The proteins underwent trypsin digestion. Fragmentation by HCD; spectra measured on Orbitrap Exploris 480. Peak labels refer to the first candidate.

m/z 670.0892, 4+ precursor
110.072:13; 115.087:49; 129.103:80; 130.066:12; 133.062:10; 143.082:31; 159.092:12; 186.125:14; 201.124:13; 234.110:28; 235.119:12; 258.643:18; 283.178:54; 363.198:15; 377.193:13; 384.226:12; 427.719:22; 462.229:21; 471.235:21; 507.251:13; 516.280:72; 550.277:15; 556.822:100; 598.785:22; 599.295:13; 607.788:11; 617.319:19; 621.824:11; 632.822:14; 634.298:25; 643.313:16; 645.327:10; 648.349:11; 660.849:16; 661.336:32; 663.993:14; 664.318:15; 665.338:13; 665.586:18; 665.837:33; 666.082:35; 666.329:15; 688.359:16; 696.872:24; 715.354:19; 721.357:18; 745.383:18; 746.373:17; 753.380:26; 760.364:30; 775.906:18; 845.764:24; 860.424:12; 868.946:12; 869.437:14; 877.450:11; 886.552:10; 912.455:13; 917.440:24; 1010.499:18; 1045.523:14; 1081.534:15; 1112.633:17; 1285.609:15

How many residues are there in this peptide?
26 residues long.

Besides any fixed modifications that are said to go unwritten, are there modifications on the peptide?
The answer is yes: deamidation on N18.

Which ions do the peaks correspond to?
516.280: y5 | 283.178: internal-PGK | 115.087: a2 | 666.082: prec-NH3^4+i | 665.837: prec-NH3^4 | 143.082: b2 | 760.364: b14^2 | 234.110: y2 | 753.380: b7 | 634.298: b12-H2O^2 | 696.872: y14^2 | 845.764: y24^3 | 917.440: y10 | 598.785: b11-H2O^2 | 427.719: b8^2 | 462.229: b9-H2O^2 | 471.235: b9^2 | 617.319: y6 | 721.357: b21^3 | 745.383: y8 | 258.643: y5^2 | 665.586: prec-H2O^4 | 775.906: y16^2 | 643.313: b12^2 | 688.359: y7 | 1081.534: b21^2 | 666.329: prec-NH3^4+2i | 1285.609: b12 | 186.125: internal-KG | 869.437: y25^3 | 663.993: b19^3 | 1045.523: y11 | 110.072: immonium H | 599.295: b6-NH3 | 377.193: b7^2 | 912.455: y18^2 | 507.251: b14^3 | 860.424: y9 | 235.119: internal-PH | 384.226: internal-TPGK | 159.092: immonium W | 868.946: y17^2 | 607.788: b11^2 | 648.349: y13^2 | 133.062: y1

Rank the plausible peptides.
AAGYRPHTSWSAPHIKGN(+0.98)GATPGKTN (0.90)

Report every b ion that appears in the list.
b2, b7, b8, b9, b11, b12, b14, b19 and b21.

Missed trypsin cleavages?
No cut occurred after K16 and K24, so the count is 2.